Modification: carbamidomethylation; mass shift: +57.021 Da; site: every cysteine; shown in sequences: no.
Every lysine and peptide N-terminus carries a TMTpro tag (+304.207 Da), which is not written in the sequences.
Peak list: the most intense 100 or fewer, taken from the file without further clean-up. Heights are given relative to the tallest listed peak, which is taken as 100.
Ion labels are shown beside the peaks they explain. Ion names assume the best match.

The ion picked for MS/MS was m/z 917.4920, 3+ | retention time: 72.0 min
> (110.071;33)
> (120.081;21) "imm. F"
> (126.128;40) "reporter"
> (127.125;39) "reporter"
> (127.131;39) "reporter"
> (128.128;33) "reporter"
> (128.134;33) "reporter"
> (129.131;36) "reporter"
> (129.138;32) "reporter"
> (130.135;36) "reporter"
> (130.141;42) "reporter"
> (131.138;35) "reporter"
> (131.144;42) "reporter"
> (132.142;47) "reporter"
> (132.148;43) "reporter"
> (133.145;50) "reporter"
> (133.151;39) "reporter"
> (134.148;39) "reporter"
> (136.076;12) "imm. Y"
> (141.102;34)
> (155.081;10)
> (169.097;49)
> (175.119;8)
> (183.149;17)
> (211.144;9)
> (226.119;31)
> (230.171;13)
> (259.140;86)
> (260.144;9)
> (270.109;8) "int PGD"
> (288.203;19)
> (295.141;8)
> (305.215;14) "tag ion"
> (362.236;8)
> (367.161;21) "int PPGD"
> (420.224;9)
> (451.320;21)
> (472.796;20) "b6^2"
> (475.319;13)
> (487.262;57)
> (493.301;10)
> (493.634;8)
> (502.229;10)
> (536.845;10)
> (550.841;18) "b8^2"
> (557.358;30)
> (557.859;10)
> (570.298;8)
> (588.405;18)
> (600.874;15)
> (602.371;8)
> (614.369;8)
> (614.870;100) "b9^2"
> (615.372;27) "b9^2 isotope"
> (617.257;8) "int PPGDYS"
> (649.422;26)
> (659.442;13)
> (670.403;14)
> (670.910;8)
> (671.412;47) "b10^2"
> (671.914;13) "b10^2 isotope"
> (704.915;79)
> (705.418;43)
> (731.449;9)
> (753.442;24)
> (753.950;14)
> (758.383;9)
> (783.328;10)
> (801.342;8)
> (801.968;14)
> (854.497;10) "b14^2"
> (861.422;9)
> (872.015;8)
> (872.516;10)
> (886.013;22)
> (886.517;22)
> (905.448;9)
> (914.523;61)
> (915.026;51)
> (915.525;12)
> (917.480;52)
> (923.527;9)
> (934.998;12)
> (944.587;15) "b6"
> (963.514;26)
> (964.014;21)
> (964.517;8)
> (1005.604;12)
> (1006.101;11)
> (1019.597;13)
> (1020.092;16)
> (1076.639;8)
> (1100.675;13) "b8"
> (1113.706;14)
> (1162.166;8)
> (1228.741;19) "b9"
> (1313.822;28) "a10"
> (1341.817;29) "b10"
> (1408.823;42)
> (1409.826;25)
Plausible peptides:
  RVVLGDGVQLPPGDYSTTPGGTLF: medium, 75%
  anything else: very low, 25%

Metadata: Material from Homo sapiens was analysed. Sample details: strain: HEC-50B; material: cells; time: 12 days culture; extract: phosphopeptides (Fe-NTA enrichment); mixed conditions: wild type and MAPK14 knockout, 2D monolayer and 3D spheroid; fraction: 4. Enzyme used for proteolysis: trypsin. Acquisition details: instrument Orbitrap Exploris 480, fragmentation HCD.